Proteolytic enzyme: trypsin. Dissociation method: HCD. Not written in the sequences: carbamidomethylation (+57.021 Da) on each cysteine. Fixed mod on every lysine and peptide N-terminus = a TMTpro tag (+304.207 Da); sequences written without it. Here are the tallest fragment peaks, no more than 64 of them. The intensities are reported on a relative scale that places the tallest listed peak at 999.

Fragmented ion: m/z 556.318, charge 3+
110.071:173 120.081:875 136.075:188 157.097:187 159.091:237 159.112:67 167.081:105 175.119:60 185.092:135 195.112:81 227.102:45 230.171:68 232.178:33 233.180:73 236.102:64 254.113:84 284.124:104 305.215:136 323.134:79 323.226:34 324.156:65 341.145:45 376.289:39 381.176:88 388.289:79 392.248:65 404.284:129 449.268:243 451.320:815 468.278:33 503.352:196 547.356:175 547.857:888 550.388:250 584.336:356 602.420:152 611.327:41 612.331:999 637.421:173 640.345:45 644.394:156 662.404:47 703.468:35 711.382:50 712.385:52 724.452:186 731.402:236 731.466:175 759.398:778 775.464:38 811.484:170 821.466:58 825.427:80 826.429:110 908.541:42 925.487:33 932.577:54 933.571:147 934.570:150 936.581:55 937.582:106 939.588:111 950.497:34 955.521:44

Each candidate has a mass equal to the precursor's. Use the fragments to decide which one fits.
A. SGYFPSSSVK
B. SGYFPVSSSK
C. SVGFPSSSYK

Best fit: A
Matched b and y fragment ions: 10 for A, 8 for B and 2 for C.

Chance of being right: 99%
Fragment annotation:
b3	612.331
imm(F)	120.081
y1	451.320
b4	759.398
a3	584.336
y2	550.388
b2	449.268
a4	731.402
imm(Y)	136.075
internal PS-CO	157.097
y4	724.452
y3	637.421
y5	811.484
whole tag	305.215
internal PS	185.092
internal PS-H2O	167.081
b1	392.248
y6	908.541